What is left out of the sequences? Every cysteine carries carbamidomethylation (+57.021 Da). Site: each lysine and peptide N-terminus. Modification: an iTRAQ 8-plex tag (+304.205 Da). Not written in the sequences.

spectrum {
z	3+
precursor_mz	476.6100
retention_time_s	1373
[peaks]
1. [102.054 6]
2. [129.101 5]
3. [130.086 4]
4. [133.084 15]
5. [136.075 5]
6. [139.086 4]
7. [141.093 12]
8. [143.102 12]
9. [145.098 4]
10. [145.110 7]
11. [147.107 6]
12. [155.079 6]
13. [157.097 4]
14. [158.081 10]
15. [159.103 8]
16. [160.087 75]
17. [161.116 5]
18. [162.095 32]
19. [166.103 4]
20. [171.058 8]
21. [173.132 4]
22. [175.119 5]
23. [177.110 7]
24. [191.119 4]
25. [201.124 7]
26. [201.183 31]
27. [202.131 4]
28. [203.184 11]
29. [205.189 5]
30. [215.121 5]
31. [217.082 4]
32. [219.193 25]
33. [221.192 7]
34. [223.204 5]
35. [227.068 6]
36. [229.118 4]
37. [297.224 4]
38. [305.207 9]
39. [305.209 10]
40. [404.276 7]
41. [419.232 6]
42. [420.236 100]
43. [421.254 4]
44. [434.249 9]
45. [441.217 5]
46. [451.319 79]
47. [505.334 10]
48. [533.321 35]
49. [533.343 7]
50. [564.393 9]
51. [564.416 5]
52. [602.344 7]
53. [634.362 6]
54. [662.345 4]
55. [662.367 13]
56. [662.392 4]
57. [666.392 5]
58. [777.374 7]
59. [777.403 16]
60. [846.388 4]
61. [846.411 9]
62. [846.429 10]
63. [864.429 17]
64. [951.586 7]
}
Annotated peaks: 451.319 y1 +K | 564.393 y2 +I | 420.236 b1 +D | 533.321 b2 +I | 662.367 b3 +E | 777.403 b4 +D | 864.429 b5 +S | 846.411 b5-18 | 505.334 a2 | 634.362 a3 | 102.054 E immonium
Peptide call: DIEDSIK
Match confidence: 0.98
Modifications: only the fixed ones
Chemical formula: C48[13C]14H106N14[15N]2O21
Explained intensity: 39%
Backbone bonds with an ion: 6 of 6
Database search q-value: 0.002
Protein: Annexin A3 (Anxa3, O35639)
Protein positions: 223-229
Taxon: Mus musculus

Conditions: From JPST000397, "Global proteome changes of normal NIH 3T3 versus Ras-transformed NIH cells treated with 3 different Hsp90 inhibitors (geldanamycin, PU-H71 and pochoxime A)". The sample was taken from Mus musculus. Sample details: material: cultured fibroblast cells; time: 24 h treatment; medium: DMEM with 10% fetal bovine serum; mixed in run: normal NIH-3T3 and Ras-transformed NIH-3T3 cells treated with vehicle (DMSO), geldanamycin, PU-H71 or pochoxime A. Protein digestion was performed with trypsin. Instrument used: TripleTOF 5600.